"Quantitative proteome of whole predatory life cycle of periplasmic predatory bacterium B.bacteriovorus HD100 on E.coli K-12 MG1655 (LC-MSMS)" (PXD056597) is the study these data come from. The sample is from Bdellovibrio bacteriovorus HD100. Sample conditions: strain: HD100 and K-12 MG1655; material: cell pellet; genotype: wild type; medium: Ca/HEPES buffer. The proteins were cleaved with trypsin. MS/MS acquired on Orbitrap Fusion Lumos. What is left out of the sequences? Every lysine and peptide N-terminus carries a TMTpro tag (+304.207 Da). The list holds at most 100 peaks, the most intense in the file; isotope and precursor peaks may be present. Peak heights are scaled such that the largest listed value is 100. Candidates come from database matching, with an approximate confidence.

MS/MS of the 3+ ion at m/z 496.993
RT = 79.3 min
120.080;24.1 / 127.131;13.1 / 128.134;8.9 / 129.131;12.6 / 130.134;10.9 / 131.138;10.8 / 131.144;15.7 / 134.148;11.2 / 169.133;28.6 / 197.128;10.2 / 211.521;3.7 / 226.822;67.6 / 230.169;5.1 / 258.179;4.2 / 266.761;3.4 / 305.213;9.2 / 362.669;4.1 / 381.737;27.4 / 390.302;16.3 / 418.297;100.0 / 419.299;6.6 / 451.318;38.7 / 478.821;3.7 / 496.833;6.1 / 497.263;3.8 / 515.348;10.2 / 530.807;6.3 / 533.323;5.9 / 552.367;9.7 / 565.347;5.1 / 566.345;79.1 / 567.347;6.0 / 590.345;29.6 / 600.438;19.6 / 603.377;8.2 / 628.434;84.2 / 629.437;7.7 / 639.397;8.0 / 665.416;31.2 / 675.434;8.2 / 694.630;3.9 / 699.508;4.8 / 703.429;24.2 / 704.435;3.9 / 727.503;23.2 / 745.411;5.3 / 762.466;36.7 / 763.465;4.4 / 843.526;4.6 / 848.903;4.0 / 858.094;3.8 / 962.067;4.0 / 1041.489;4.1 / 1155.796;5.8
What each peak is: 451.318 y_1 +K | 566.345 y_2 +D | 665.416 y_3 +V | 762.466 y_4 +P | 381.737 y_4²⁺ | 418.297 b_1 +L | 515.348 b_2 +P | 628.434 b_3 +L | 727.503 b_4 +V | 843.526 y_5-H2O | 390.302 a_1 | 600.438 a_3 | 699.508 a_4 | 169.133 int. VP-CO | 197.128 int. VP | 305.213 tag ion | 127.131 reporter ion | 128.134 reporter ion | 129.131 reporter ion | 130.134 reporter ion | 131.138 reporter ion | 131.144 reporter ion | 134.148 reporter ion | 419.299 b_1 isotope | 567.347 y_2 isotope | 629.437 b_3 isotope | 763.465 y_4 isotope
Candidate sequences:
  LPLVPVDK - high, 99%
PTMs: only the fixed ones
Monoisotopic mass: 1487.9572 Da
Explained intensity: 70%
Backbone bonds with an ion: 7 of 7
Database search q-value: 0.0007
Source protein: Putative dehydrogenase (Bd3161, Q6MIJ5)
Position in protein: 211-218
Neutral mass: 1487.957 Da
Order not shown by the fragments: none